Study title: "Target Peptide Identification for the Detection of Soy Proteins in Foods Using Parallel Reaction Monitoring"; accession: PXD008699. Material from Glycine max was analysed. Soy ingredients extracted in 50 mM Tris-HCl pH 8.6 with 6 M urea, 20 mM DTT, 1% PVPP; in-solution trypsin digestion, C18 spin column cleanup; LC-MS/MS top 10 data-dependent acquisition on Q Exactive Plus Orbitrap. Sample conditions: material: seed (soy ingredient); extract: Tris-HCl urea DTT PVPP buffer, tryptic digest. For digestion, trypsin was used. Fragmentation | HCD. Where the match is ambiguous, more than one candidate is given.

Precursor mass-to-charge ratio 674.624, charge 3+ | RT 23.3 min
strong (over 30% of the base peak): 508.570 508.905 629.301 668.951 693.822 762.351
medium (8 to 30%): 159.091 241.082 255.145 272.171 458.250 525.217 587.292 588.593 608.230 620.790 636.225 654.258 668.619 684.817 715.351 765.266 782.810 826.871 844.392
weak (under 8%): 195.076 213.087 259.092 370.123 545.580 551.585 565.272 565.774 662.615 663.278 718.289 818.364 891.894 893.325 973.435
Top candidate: [Gln->pyro-Glu]-QEEEHEQREEQEWPR (prob. 99%)
Modified residues: cyclisation to pyroglutamate on the N-terminus
Chemical formula: C84H120N26O33
Calculated monoisotopic mass: 2020.8511 Da
Explained intensity: 86%
Backbone bonds with an ion: 12 of 14
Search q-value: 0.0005
Order taken from the database: Q1-E2, P14-R15
Peak identities:
159.091: Imm-W
213.087: a2
241.082: b2
255.145: y2-NH3
259.092: int. EE
272.171: y2
370.123: b3
458.250: y3
525.217: b8^2
551.585: y12^3
565.272: y8^2
565.774: y8^2+i
587.292: y4
608.230: a5
620.790: y9-NH3^2
629.301: y9^2
636.225: b5
654.258: b10^2
668.619: parent-H2O^3
668.951: parent-NH3^3
684.817: y10-H2O^2
693.822: y10^2
715.351: y5
718.289: b11^2
762.351: y11^2
765.266: b6
782.810: b12^2
818.364: y12-NH3^2
826.871: y12^2
844.392: y6
893.325: b7
973.435: y7